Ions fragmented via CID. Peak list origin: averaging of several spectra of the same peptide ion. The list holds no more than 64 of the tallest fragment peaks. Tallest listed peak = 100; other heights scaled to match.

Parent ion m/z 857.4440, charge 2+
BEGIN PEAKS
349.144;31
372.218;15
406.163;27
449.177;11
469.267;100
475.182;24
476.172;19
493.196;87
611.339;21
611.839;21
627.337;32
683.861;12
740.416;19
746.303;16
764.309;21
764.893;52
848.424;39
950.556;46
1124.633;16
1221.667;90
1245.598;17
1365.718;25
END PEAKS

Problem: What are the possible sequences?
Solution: NAYGSPSSPLLSAPPQK - very strong

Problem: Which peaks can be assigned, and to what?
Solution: y4 469.267, y12 1221.667, b5 493.196, y15 2+ 764.893, y9 950.556, precursor-H2O 2+ 848.424, y6 627.337, b3 349.144, b4 406.163, y14 1365.718, b5-H2O 475.182, y12 2+ M+1 611.839, y12 2+ 611.339, b8 764.309, b5-NH3 476.172, y7 740.416, b13 1245.598, y11 1124.633, b8-H2O 746.303, y3 372.218